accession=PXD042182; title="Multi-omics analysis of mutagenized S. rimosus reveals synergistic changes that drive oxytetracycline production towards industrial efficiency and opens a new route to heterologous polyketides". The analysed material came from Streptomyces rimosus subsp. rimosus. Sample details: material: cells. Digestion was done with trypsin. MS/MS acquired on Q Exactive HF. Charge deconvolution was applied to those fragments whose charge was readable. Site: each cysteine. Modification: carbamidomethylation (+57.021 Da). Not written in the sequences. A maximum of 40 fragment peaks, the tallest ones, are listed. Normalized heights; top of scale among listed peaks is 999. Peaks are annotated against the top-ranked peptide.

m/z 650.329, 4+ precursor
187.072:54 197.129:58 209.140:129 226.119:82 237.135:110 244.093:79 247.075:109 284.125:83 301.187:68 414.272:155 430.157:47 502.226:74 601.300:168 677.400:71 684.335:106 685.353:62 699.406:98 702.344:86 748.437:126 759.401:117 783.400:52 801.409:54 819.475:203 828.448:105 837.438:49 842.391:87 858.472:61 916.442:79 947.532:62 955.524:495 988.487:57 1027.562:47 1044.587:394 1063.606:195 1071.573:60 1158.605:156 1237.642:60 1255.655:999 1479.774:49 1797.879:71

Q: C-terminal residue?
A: It is lysine (K).

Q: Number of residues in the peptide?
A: The peptide is 25 residues long.

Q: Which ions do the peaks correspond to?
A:
ion	m/z
AD internal	187.072
DQ internal	244.093
PAD internal	284.125
y3	301.187
y4	414.272
DADQ internal	430.157
b5	502.226
b6	601.300
b7-18	684.335
y7	699.406
b7	702.344
b8-18	783.400
b8	801.409
y8	828.448
b9	916.442
y10	1071.573
y11	1158.605
y12-18	1237.642
y12	1255.655
y14-17	1479.774
y17	1797.879

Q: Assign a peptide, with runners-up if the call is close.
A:
* APADFVTVDADQIPSDKEGLDIGPK: 0.99